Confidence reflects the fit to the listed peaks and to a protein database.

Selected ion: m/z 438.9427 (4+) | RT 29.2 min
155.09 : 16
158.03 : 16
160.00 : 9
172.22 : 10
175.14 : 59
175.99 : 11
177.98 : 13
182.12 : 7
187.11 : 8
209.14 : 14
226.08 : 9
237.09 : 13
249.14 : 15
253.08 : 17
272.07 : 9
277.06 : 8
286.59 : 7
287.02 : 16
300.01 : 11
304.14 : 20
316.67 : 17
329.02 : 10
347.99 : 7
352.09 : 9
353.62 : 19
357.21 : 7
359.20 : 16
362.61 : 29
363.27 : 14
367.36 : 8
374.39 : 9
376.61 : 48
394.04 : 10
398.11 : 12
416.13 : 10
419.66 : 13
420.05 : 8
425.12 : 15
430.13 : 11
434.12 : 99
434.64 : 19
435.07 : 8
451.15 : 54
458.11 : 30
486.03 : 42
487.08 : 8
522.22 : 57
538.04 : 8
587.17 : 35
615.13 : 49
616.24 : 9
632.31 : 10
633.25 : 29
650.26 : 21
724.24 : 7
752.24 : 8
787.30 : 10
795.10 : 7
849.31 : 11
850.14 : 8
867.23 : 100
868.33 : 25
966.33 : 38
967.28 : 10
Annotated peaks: 158.03 (y1-NH3), 175.14 (y1), 226.08 (y3^2), 272.07 (a2), 300.01 (b2), 304.14 (y2), 357.21 (b3), 376.61 (b6^2), 425.12 (b7-H2O^2), 434.12 (b7^2), 451.15 (y3), 458.11 (a4), 486.03 (b4), 487.08 (b4 isotope), 522.22 (y4), 587.17 (a5), 615.13 (b5), 633.25 (y5-NH3), 650.26 (y5), 724.24 (a6), 752.24 (b6), 787.30 (y6), 867.23 (b7), 868.33 (b7 isotope), 966.33 (b8), 967.28 (b8 isotope)
Best match: C(pyrocam)RGEEHDVHQAFER - moderate
Observed mass: 1751.742 Da

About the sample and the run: Digest: trypsin. Fragmentation was carried out by HCD. Fragments were measured at unit resolution, so match them within 0.5 m/z.